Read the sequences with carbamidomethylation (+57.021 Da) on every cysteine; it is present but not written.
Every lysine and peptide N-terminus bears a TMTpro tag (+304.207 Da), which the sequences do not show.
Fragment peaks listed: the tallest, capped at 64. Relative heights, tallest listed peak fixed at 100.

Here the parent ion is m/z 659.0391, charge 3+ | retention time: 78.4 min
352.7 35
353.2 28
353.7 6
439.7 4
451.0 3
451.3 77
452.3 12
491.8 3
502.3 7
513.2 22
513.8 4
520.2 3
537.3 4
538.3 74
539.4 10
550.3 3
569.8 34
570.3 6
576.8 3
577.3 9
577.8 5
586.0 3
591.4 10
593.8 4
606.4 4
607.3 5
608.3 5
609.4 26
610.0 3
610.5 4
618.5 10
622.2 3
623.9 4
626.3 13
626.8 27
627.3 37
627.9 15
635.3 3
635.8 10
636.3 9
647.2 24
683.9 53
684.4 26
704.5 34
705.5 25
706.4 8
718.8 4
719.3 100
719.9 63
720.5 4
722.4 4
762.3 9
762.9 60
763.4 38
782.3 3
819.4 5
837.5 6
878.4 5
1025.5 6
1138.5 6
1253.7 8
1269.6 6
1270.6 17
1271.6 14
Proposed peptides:
1. TAGTQDFIDLASK	99%
PTMs: only the fixed ones; Elemental formula: C75[13C]14H145N17[15N]4O28; Matched intensity: 60%; Backbone bonds with an ion: 9 of 12; Protein: Aminopeptidase N (KY5_1178, A0A291Q3X4); Protein's organism: Streptomyces formicae; Neutral mass: 1974.095 Da
Peaks accounted for: 451.3 [y1]; 538.3 [y2]; 609.4 [y3]; 722.4 [y4]; 837.5 [y5]; 635.3 [b4]; 763.4 [b5]; 878.4 [b6]; 439.7 [b6 2+]; 1025.5 [b7]; 513.2 [b7 2+]; 1138.5 [b8]; 569.8 [b8 2+]; 1253.7 [b9]; 627.3 [b9 2+]; 683.9 [b10 2+]; 719.3 [b11 2+]; 762.9 [b12 2+]; 591.4 [y3-H2O]; 704.5 [y4-H2O]; 819.4 [y5-H2O]; 618.5 [b9-H2O 2+]; 452.3 [y1 13C]; 539.4 [y2 13C]

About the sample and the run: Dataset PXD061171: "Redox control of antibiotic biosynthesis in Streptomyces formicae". Sampled organism(s): Streptomyces formicae. The sample: material: whole-cell biomass; medium: SFM agar; time: 5 days growth. For digestion, trypsin was used. Peptides were fragmented with CID and the spectra were recorded on Orbitrap Eclipse. Fragments were measured at unit resolution, so match them within 0.5 m/z.